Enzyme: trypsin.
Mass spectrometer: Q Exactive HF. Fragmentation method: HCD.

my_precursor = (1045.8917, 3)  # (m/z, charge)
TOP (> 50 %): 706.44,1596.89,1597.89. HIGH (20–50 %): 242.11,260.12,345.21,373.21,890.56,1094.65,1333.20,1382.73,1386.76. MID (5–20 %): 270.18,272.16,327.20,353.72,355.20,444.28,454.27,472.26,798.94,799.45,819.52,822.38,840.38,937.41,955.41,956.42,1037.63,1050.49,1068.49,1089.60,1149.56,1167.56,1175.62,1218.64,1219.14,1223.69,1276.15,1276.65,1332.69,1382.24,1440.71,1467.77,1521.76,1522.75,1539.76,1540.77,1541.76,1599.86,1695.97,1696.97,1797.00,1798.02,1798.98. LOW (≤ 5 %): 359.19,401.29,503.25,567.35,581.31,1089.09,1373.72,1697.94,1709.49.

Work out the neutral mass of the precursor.
First m/z − 1.00728, then × 3: 3134.653 Da.

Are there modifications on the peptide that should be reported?
Modifications to report: none.

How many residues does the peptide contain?
Residue count: 30.

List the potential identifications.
{"TTGIVLDSGDGVSHTVPIYEGFALPHAILR": "99%"}

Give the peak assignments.
1597.89 → y(14) iso1
1596.89 → y(14)
706.44 → y(6)
242.11 → b(3)-H2O
1094.65 → y(10)
345.21 → y(6)-NH3^2
1386.76 → y(12)
373.21 → b(4)
260.12 → b(3)
890.56 → y(8)
819.52 → y(7)
1223.69 → y(11)
454.27 → b(5)-H2O
1540.77 → b(16) iso1
1276.65 → y(24)^2 iso1
1539.76 → b(16)
1696.97 → y(15) iso1
1219.14 → y(23)^2 iso1
1695.97 → y(15)
1037.63 → y(9)
1089.60 → y(20)^2 iso1
1382.24 → y(26)^2
799.45 → y(14)^2 iso1
1797.00 → y(16)
355.20 → b(4)-H2O
1218.64 → y(23)^2
353.72 → y(6)^2
270.18 → internal-GIV
272.16 → internal-TGI
1521.76 → b(16)-H2O
1276.15 → y(24)^2
798.94 → y(14)^2
1440.71 → b(15)
1373.72 → y(26)-NH3^2
567.35 → b(6)-H2O
1089.09 → y(20)^2
503.25 → internal-PIYE
401.29 → y(3)